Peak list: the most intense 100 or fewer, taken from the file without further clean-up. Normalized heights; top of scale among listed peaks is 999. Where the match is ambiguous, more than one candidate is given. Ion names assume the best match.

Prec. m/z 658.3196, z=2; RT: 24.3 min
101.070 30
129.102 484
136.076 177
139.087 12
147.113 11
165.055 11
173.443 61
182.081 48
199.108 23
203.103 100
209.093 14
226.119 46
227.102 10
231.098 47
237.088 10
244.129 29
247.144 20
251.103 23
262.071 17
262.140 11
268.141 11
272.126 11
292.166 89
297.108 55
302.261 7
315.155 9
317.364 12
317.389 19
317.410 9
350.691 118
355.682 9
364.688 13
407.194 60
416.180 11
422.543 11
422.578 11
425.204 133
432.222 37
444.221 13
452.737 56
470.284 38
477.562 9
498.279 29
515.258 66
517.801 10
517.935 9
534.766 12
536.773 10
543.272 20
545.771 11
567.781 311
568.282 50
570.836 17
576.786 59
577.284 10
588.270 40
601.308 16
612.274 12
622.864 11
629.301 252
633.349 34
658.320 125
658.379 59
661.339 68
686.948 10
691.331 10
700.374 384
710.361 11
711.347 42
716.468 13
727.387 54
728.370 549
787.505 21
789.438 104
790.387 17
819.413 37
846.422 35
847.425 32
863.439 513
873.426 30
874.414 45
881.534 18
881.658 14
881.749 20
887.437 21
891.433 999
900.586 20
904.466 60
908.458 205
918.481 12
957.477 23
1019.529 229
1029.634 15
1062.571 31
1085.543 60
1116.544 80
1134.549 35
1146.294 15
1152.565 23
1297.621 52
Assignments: 182.081 (y1 +Y); 297.108 (y2 +D); 425.204 (y3 +K); 588.270 (y4 +Y); 957.477 (y7 +RNV); 1085.543 (y8 +Q); 543.272 (y8 2+); 231.098 (b2 +TE); 515.258 (b4 +QR); 629.301 (b5 +N); 315.155 (b5 2+); 728.370 (b6 +V); 364.688 (b6 2+); 891.433 (b7 +Y); 1019.529 (b8 +K); 1134.549 (b9 +D); 567.781 (b9 2+); 407.194 (y3-H2O); 534.766 (y8-NH3 2+); 612.274 (b5-NH3); 710.361 (b6-H2O); 711.347 (b6-NH3); 355.682 (b6-H2O 2+); 873.426 (b7-H2O); 874.414 (b7-NH3); 1116.544 (b9-H2O); 203.103 (a2); 601.308 (a5); 700.374 (a6); 863.439 (a7); 658.320 (precursor 2+); 244.129 (KD internal); 292.166 (YK internal); 498.279 (QRNV internal); 101.070 (imm(Q)); 136.076 (imm(Y)); 568.282 (b9 2+ iso1)
Shortlist:
#1 TEQRNVYKDY | firm, 99%
Formula: C57H86N16O20
Calculated mass: 1314.6204 Da
Mass error: +3.2 ppm
Cleavages seen: 8 of 9
Stretches of unproven order: T1-E2

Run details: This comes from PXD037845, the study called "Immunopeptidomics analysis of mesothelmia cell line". The sample was obtained from Homo sapiens. Which protease was used? None; the peptides were measured undigested. The data come from Orbitrap Fusion.